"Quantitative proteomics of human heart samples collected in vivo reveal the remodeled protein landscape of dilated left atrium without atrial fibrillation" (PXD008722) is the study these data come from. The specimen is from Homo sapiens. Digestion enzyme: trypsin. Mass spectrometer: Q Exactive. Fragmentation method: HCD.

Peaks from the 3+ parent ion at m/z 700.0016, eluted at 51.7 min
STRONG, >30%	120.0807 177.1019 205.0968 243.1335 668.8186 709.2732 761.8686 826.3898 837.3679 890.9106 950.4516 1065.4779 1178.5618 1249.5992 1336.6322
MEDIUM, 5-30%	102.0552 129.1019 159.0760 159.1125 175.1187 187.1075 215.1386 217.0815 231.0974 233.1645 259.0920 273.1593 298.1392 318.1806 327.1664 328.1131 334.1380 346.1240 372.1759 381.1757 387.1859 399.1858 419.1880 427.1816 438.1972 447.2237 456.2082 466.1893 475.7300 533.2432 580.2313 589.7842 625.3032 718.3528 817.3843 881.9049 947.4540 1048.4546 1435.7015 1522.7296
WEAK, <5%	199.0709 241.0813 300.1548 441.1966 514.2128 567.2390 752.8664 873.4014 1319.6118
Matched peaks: 175.12 y1 +R | 466.19 y3 +C(+57.02)M | 580.23 y4 +N | 709.27 y5 +E | 837.37 y6 +K | 419.19 y6(2+) | 950.45 y7 +I | 475.73 y7(2+) | 1065.48 y8 +D | 533.24 y8(2+) | 1178.56 y9 +L | 589.78 y9(2+) | 1249.60 y10 +A | 625.30 y10(2+) | 1336.63 y11 +S | 668.82 y11(2+) | 1435.70 y12 +V | 718.35 y12(2+) | 1522.73 y13 +S | 761.87 y13(2+) | 826.39 y14(2+) +E | 890.91 y15(2+) +E | 947.45 y16(2+) +L | 205.10 b2 +GF | 318.18 b3 +L | 447.22 b4 +E | 1048.45 y8-NH3 | 1319.61 y11-NH3 | 752.87 y13-H2O(2+) | 817.38 y14-H2O(2+) | 881.90 y15-H2O(2+) | 177.10 a2 | 159.08 internal-SA | 159.11 internal-SV-CO | 187.11 internal-SV | 199.07 internal-ES-H2O | 215.14 internal-LE-CO | 217.08 internal-ES | 231.10 internal-EE-CO | 241.08 internal-EE-H2O | 243.13 internal-LE | 259.09 internal-EE | 300.15 internal-ALD | 328.11 internal-EES-H2O | 346.12 internal-EES | 372.18 internal-LEE | 387.19 internal-SALD | 102.06 imm. E | 120.08 imm. F
ID: GFLEESVSALDIKENC(+57.02)MR
Conf.: 99%
Other candidates: -
Chemical formula: C88H144N24O31S2 | Error: -2.0 ppm | Bonds covered: 15 of 17 | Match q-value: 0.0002 | Organism: Homo sapiens | Precursor neutral mass: 2096.983 Da | Order not shown by the fragments: G1-F2, C16-M17